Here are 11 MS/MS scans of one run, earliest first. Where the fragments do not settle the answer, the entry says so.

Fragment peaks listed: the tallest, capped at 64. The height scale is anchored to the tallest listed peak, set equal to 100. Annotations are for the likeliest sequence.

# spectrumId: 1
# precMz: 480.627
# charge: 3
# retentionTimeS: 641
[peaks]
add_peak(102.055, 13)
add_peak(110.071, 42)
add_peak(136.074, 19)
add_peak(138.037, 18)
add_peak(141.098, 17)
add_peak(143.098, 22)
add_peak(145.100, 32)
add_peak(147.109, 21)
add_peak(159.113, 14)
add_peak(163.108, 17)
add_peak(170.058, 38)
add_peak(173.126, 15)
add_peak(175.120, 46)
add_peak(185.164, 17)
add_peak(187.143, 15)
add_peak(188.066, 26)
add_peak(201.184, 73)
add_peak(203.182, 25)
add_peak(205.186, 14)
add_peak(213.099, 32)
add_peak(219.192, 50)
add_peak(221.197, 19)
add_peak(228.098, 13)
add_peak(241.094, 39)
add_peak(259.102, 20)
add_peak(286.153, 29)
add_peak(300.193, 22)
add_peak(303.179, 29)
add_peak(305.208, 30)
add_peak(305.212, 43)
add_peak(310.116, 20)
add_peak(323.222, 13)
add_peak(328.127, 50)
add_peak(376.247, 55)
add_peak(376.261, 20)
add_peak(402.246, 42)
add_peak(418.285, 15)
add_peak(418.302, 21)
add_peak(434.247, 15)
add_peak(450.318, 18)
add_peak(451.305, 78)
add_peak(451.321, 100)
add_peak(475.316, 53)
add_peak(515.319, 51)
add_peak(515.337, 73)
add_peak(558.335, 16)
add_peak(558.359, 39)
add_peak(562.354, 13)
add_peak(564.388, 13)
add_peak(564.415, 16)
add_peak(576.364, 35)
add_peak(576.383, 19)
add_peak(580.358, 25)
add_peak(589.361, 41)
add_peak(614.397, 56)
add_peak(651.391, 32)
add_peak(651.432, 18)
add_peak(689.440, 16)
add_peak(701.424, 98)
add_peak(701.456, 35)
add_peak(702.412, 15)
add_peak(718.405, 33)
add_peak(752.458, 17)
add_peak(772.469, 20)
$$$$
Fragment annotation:
m/z 451.321: y1
m/z 651.432: y3
m/z 418.302: b1
m/z 475.316: b2
m/z 589.361: b3
m/z 718.405: b4
m/z 102.055: Imm-E
m/z 305.212: cleaved tag
Proposed peptide: (itraq8)-LGNEASIK(itraq8)
Est. probability: 90%
Residues the ladder does not order: S6-I7

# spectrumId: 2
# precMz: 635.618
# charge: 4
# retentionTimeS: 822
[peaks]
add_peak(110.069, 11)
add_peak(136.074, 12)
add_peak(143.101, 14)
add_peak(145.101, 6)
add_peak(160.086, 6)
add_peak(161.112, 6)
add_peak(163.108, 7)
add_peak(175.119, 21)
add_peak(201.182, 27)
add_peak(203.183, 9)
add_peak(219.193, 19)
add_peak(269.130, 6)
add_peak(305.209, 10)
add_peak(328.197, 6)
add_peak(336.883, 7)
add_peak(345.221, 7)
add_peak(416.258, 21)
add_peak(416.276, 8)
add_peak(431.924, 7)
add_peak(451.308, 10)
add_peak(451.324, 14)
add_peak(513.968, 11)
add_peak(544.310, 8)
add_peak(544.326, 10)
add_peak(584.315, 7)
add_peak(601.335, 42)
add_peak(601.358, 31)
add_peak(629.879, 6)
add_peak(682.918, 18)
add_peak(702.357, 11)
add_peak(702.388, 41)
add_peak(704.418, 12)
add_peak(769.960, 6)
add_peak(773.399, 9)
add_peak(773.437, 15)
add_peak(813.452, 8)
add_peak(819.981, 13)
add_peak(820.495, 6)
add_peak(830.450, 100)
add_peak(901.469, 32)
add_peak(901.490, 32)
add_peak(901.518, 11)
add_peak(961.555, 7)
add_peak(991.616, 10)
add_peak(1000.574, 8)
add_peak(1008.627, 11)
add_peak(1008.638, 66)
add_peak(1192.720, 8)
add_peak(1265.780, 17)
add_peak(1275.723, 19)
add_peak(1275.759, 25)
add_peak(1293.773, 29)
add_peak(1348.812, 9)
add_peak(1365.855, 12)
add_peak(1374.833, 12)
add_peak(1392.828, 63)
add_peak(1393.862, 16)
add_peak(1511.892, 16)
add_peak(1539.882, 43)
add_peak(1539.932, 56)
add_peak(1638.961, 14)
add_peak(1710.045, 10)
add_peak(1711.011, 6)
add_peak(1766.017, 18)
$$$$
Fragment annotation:
m/z 175.119: y1
m/z 345.221: y3
m/z 416.258: y4
m/z 544.326: y5
m/z 601.335: y6
m/z 702.388: y7
m/z 773.437: y8
m/z 830.450: y9
m/z 901.490: y10
m/z 1008.638: b3
m/z 336.883: b3 3+
m/z 1192.720: b5
m/z 1293.773: b6
m/z 431.924: b6 3+
m/z 1392.828: b7
m/z 1539.932: b8
m/z 513.968: b8 3+
m/z 1638.961: b9
m/z 819.981: b9 2+
m/z 1710.045: b10
m/z 328.197: y3-NH3
m/z 584.315: y6-NH3
m/z 991.616: b3-NH3
m/z 1275.759: b6-H2O
m/z 1374.833: b7-H2O
m/z 961.555: b13-NH3 2+
m/z 1265.780: a6
m/z 305.209: cleaved tag
Proposed peptide: (itraq8)-RK(itraq8)DPSTVFVAGATGQAGIR
Est. probability: 99%
Residues the ladder does not order: R1-D3, P4-S5, G17-I18

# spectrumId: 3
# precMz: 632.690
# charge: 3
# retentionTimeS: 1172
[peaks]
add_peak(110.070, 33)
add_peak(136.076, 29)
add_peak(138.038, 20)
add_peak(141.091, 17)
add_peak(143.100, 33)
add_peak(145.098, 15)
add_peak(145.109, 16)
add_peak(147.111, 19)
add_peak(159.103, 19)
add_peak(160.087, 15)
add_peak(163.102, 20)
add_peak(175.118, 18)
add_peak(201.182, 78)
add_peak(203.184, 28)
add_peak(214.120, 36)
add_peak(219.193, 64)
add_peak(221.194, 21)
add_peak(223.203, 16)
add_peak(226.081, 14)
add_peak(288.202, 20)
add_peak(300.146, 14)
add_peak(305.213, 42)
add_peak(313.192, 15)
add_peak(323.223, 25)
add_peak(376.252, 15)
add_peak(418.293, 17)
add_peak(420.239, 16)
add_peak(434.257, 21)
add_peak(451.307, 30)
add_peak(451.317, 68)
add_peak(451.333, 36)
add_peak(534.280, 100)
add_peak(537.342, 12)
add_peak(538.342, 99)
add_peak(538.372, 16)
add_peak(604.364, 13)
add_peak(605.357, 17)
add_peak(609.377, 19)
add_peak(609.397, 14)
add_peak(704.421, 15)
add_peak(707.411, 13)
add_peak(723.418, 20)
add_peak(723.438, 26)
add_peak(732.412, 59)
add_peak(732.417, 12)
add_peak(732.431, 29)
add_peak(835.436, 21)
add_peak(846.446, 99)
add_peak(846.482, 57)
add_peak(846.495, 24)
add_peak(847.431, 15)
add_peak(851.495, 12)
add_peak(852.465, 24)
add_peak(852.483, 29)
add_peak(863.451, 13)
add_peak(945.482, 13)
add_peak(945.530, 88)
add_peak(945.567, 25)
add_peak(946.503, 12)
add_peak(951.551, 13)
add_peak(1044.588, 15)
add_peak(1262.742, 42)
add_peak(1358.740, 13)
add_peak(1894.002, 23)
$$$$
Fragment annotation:
m/z 451.317: y1
m/z 538.342: y2
m/z 609.397: y3
m/z 723.438: y4
m/z 852.465: y5
m/z 951.551: y6
m/z 534.280: b2
m/z 732.417: b4
m/z 846.446: b5
m/z 945.530: b6
m/z 1044.588: b7
m/z 1358.740: b10
m/z 835.436: y5-NH3
m/z 605.357: a3
m/z 704.421: a4
m/z 305.213: cleaved tag
Proposed peptide: (itraq8)-NDVVNVVENASK(itraq8)
Est. probability: 98%
Residues the ladder does not order: N1-D2

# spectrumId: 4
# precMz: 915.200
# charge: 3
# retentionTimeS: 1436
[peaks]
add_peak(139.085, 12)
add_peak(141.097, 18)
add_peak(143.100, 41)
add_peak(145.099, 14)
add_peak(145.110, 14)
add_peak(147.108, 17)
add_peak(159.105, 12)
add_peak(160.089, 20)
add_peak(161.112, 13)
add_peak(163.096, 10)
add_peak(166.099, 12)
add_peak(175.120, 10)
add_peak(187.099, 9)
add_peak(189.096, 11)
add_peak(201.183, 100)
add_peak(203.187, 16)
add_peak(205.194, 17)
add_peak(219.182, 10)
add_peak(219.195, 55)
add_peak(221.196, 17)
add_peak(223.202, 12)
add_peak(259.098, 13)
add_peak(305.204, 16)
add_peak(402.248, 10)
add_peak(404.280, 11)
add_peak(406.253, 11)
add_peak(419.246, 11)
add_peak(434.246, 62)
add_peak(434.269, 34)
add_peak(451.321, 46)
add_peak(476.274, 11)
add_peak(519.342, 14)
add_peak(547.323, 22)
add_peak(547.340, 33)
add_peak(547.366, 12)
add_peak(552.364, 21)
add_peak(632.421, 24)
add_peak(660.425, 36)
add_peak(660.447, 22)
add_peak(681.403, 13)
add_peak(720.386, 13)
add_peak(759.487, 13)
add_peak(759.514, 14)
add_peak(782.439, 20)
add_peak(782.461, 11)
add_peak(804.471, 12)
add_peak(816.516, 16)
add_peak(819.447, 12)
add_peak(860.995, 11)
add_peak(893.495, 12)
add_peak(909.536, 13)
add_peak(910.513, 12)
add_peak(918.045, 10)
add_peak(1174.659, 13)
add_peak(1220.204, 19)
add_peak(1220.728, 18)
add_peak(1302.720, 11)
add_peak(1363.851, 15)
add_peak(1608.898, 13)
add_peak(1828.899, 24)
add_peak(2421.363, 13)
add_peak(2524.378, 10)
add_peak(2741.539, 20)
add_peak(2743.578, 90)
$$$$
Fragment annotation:
m/z 451.321: y1
m/z 552.364: y2
m/z 681.403: y3
m/z 782.461: y4
m/z 910.513: y5
m/z 547.340: b2
m/z 660.425: b3
m/z 759.487: b4
m/z 816.516: b5
m/z 1363.851: b7
m/z 804.471: b9 2+
m/z 860.995: b10 2+
m/z 893.495: y5-NH3
m/z 406.253: a1
m/z 519.342: a2
m/z 632.421: a3
m/z 909.536: p-NH3 3+
m/z 2743.578: p
m/z 720.386: int. GK(itraq8)DD
Proposed peptide: (itraq8)-ELIVGK(itraq8)DDELLQTETK(itraq8)
Est. probability: 99%
Residues the ladder does not order: E1-L2, K6-D7, D8-E9

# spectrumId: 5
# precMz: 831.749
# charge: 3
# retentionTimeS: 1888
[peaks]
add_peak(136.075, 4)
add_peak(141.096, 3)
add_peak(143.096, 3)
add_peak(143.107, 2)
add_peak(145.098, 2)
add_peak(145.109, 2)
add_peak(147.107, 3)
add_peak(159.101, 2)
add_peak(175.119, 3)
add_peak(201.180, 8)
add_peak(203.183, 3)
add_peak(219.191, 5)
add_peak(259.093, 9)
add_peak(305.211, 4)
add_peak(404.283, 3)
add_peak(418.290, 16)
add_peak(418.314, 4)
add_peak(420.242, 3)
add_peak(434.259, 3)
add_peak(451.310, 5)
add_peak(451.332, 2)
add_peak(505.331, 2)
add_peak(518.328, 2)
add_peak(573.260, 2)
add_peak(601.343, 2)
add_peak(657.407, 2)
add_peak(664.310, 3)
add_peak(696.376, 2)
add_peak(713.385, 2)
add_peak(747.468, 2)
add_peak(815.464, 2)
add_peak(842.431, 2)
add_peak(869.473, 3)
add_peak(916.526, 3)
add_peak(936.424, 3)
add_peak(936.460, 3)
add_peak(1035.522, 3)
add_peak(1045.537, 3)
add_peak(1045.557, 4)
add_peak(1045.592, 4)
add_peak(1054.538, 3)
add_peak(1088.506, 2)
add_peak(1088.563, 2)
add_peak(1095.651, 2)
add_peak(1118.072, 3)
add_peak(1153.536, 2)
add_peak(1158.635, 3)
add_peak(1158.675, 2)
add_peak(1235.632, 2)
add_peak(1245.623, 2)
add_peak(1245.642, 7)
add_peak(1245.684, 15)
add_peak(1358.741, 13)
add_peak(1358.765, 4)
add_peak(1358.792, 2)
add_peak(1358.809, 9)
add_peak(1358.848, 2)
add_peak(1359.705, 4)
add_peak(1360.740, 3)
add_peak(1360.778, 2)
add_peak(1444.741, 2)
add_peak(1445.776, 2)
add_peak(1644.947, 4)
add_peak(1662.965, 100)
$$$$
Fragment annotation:
m/z 175.119: y1
m/z 936.424: y8
m/z 1035.522: y9
m/z 1235.632: y11
m/z 420.242: b1
m/z 713.385: b4
m/z 842.431: b5
m/z 1088.506: b7
m/z 573.260: b8 2+
m/z 664.310: b10-H2O 2+
m/z 136.075: Imm-Y
m/z 305.211: cleaved tag
Proposed peptide: (itraq8)-DVGHEMDGLSIVYGDESLPR
Est. probability: 90%
Residues the ladder does not order: V2-H4, M6-D7, S10-I11, Y13-P19

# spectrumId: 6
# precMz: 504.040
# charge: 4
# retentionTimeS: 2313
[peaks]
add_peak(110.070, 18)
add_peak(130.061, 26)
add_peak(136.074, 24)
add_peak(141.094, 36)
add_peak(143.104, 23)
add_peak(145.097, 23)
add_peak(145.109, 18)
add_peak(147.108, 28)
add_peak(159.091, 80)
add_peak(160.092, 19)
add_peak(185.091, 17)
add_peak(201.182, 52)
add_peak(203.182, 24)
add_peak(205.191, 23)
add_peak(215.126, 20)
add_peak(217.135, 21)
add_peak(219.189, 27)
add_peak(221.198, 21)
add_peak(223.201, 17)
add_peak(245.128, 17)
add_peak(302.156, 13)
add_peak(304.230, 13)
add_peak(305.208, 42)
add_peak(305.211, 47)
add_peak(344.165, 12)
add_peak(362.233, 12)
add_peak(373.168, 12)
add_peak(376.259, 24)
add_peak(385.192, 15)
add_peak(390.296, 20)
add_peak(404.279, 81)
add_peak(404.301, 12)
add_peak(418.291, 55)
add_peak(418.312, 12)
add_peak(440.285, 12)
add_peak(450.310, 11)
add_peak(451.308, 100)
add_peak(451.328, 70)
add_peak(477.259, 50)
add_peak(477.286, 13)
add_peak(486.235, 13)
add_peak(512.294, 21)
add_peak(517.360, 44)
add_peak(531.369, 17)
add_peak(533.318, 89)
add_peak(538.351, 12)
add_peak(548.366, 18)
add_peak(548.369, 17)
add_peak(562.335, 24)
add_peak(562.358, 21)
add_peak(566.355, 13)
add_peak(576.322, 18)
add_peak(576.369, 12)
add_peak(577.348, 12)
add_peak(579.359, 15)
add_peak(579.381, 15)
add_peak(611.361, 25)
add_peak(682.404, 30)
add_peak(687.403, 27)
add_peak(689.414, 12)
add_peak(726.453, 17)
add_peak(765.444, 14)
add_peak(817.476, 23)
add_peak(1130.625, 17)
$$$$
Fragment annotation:
m/z 451.308: y1
m/z 579.381: y2
m/z 765.444: y3
m/z 418.291: b1
m/z 533.318: b2
m/z 687.403: b4
m/z 562.358: y2-NH3
m/z 390.296: a1
m/z 159.091: Imm-W
m/z 305.208: cleaved tag
Proposed peptide: (itraq8)-IDPGFTTLVWQK(itraq8)
Est. probability: 90%
Residues the ladder does not order: P3-G4, F5-V9

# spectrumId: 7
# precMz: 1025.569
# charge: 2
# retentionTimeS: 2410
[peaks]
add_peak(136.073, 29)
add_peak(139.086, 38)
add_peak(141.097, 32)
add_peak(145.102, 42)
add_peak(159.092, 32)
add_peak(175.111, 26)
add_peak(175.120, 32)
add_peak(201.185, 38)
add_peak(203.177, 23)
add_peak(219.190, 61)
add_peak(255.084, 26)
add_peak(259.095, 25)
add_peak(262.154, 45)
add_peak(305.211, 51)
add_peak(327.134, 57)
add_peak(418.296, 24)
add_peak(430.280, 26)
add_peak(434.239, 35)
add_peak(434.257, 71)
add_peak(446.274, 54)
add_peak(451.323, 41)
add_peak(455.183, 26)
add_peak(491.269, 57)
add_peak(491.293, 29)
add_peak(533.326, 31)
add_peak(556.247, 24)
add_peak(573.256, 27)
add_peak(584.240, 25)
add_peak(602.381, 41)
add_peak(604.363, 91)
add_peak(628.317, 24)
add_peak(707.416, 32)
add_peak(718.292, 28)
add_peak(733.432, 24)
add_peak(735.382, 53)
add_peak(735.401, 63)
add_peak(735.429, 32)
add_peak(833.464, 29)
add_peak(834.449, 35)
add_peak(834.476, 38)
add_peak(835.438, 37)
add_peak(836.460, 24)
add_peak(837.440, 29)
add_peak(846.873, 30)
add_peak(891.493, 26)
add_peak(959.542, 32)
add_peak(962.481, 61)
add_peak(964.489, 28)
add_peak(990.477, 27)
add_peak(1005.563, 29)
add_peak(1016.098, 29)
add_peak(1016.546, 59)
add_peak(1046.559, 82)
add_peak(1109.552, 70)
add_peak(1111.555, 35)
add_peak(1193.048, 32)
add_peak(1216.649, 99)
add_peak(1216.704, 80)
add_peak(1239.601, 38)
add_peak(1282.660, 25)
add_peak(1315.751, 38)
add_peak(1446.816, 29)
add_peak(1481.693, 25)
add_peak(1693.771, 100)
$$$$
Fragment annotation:
m/z 175.120: y1
m/z 430.280: y4
m/z 959.542: y10
m/z 1046.559: y11
m/z 1216.649: y13
m/z 1315.751: y14
m/z 434.257: b1
m/z 491.269: b2
m/z 604.363: b3
m/z 735.401: b4
m/z 834.476: b5
m/z 891.493: b6
m/z 1016.546: p-H2O 2+
Proposed peptide: (itraq8)-EGLMVGISSGANTVAALR
Est. probability: 99%
Residues the ladder does not order: S9-V14, A15-L17

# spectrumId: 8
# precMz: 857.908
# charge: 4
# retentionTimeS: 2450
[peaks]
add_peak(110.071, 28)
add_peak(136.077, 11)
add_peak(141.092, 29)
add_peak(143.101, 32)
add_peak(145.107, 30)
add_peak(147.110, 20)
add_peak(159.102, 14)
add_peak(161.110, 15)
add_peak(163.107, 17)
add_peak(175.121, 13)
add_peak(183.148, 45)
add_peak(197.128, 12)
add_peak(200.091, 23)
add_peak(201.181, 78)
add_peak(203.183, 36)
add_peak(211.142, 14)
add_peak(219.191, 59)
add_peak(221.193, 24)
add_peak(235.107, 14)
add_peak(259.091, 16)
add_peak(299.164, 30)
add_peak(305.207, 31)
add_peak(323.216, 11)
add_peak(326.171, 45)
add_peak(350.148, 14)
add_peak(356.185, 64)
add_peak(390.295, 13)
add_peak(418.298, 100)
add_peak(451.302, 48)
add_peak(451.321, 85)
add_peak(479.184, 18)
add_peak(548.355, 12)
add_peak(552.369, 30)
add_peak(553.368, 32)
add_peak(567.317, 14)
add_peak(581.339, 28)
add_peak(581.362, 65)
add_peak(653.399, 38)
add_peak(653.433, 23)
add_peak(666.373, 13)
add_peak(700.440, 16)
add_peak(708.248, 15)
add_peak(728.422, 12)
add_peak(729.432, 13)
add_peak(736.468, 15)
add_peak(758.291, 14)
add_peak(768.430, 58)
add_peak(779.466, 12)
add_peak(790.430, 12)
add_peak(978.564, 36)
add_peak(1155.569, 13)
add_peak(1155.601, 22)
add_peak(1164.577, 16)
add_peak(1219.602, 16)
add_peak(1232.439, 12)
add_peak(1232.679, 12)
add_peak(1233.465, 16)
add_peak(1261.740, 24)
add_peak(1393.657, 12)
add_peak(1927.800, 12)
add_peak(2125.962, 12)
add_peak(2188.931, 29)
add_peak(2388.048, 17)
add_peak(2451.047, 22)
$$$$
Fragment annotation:
m/z 451.321: y1
m/z 552.369: y2
m/z 768.430: y4
m/z 418.298: b1
m/z 581.362: b2
m/z 728.422: b3
m/z 1219.602: b7
m/z 2188.931: b15
m/z 2451.047: b17
m/z 1155.601: b7-CH4SO
m/z 553.368: a2
m/z 700.440: a3
m/z 326.171: int. DPL
m/z 350.148: int. PDH
m/z 110.071: Imm-H
m/z 136.077: Imm-Y
Proposed peptide: (itraq8)-LYFQTM(ox)DPDHEDNFDFDPLDTTK(itraq8)
Est. probability: 90%
Residues the ladder does not order: Q4-D7, P8-D15, F16-D17, P18-L19, D20-T21

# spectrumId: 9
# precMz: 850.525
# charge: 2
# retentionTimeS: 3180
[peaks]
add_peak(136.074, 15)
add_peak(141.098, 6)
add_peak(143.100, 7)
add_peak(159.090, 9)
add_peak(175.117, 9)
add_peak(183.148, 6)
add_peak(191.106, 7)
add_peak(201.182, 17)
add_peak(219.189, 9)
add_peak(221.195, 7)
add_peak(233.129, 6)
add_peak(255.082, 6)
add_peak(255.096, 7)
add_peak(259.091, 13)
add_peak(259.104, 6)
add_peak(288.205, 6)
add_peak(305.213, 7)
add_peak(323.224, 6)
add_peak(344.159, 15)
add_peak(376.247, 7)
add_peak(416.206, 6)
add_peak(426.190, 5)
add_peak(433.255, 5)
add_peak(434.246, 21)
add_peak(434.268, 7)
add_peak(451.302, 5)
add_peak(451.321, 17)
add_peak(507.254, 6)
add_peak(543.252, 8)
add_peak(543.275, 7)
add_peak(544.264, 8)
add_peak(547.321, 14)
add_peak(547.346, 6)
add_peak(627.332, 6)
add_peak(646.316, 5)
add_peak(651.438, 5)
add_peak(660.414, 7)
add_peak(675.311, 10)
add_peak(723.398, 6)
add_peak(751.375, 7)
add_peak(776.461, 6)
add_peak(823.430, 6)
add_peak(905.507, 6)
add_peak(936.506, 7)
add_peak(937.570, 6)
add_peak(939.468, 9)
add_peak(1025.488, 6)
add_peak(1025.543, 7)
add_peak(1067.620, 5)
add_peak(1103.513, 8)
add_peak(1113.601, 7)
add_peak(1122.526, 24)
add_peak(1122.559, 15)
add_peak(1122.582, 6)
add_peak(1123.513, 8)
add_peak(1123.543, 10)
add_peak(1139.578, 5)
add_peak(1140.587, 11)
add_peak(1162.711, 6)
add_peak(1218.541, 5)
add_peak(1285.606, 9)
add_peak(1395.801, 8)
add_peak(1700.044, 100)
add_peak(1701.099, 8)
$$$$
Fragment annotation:
m/z 451.321: y1
m/z 651.438: y3
m/z 547.346: b2
m/z 1162.711: b7
m/z 305.213: cleaved tag
Proposed peptide: (itraq8)-EILFELLSK(itraq8)
Est. probability: 90%
Residues the ladder does not order: E1-I2, L3-L6

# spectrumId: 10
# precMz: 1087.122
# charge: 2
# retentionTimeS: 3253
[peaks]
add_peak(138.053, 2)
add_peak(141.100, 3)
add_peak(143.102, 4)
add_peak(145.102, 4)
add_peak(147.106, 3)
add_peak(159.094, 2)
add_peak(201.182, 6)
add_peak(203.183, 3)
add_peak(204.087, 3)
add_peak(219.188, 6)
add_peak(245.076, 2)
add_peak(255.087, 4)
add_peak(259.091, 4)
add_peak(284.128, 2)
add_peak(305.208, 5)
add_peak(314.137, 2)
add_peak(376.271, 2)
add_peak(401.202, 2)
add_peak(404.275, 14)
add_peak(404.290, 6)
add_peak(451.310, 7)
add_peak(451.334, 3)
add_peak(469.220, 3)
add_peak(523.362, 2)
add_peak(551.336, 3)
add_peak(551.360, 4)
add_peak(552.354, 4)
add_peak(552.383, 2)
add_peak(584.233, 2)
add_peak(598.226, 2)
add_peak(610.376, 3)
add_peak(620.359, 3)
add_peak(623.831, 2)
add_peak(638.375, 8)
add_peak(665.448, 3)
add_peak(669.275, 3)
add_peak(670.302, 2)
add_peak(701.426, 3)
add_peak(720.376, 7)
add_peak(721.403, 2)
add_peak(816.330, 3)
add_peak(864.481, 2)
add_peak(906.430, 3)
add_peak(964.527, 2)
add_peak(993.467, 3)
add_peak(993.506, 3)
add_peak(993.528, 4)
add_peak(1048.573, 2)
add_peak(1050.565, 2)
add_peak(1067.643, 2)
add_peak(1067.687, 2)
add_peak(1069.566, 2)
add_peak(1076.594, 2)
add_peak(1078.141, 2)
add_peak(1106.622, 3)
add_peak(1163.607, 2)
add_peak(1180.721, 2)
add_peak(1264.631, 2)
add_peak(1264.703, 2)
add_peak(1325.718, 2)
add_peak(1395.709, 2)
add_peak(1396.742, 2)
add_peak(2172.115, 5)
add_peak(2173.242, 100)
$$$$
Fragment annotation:
m/z 451.310: y1
m/z 665.448: y3
m/z 1067.643: y7
m/z 1180.721: y8
m/z 404.275: b1
m/z 551.360: b2
m/z 638.375: b3
m/z 864.481: b5
m/z 993.528: b6
m/z 1106.622: b7
m/z 1395.709: b10
m/z 620.359: b3-H2O
m/z 523.362: a2
m/z 610.376: a3
m/z 2173.242: p
Proposed peptide: (itraq8)-VFSPEEISAMILTK(itraq8)
Est. probability: 99%
Residues the ladder does not order: P4-E5, S8-M10, L12-T13

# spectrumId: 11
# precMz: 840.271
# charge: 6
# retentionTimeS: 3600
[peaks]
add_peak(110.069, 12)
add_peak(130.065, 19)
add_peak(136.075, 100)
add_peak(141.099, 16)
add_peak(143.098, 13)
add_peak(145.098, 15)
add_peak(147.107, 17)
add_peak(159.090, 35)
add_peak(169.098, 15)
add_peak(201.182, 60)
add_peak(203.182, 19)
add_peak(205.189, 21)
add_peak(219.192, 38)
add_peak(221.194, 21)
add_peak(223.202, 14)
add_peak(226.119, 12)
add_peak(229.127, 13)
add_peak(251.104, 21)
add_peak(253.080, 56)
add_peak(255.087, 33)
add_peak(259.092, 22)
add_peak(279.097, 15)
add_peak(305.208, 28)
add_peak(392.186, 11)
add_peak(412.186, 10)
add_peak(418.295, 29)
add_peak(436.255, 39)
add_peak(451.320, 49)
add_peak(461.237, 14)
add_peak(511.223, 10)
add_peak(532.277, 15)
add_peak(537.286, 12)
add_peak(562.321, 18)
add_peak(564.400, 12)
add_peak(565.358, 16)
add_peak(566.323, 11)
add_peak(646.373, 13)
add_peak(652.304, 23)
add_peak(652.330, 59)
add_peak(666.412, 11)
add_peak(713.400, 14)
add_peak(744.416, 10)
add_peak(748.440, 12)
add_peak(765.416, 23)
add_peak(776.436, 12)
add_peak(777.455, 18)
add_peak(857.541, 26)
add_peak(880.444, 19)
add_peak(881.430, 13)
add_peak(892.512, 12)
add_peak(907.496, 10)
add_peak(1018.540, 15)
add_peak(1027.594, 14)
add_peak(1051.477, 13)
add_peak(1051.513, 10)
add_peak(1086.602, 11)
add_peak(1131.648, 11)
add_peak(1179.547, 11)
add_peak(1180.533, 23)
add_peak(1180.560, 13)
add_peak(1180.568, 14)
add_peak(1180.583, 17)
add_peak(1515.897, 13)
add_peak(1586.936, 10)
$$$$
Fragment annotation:
m/z 451.320: y1
m/z 1515.897: y8
m/z 1586.936: y9
m/z 436.255: b1
m/z 652.330: b3
m/z 765.416: b4
m/z 880.444: b5
m/z 1051.513: b7
m/z 226.119: int. GPA
m/z 392.186: int. YID
m/z 110.069: Imm-H
m/z 136.075: Imm-Y
m/z 159.090: Imm-W
Proposed peptide: (itraq8)-MTDIDGNEYIDYVGSWGPAIIGHADDQVLAALSETMK(itraq8)K(itraq8)
Est. probability: 60%

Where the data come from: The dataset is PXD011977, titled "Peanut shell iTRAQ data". This sample is of Arachis hypogaea origin. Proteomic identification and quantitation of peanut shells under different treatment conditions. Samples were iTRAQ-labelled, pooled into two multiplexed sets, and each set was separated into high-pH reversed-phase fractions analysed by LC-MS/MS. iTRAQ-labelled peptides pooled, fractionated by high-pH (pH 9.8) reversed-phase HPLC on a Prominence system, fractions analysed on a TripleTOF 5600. Sample conditions: run type: fraction series; material: shell; extract: high-pH reversed-phase peptide fraction; itraq channels: mixed treatment conditions. Enzyme: trypsin. Instrument for these spectra: TripleTOF 5600.